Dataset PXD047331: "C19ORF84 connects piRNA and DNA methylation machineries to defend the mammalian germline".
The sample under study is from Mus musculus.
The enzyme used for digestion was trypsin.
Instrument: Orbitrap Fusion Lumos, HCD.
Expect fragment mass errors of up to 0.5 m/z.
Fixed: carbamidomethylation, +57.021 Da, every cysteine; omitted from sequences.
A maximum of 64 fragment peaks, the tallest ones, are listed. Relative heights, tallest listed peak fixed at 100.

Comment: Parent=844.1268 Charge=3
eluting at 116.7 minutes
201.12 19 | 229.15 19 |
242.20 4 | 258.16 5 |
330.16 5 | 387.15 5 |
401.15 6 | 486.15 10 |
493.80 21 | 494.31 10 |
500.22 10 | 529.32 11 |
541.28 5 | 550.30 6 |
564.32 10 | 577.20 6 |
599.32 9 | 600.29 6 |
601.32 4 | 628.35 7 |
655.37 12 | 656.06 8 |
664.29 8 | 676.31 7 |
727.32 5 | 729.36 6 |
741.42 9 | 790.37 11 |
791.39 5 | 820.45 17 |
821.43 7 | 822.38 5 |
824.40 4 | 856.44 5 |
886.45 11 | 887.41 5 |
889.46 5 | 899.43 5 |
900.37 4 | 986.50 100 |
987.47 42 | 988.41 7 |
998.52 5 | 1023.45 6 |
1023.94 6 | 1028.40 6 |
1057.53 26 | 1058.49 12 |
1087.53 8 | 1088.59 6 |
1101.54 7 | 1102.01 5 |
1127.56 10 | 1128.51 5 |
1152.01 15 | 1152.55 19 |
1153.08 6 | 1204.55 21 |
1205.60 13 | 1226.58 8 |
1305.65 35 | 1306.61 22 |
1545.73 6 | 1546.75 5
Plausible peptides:
#1 KPPSTPLVPGLLDQSNPLSTPM[Oxidation]PK: 45%
#2 something unlisted: 55%
Neutral mass: 2529.359 Da
Peak assignments: b5-NH3 494.31, y6 676.31, b8 820.45, b8 iso1 821.43, y8 886.45, y8 iso1 887.41, y10 1087.53, y10 iso1 1088.59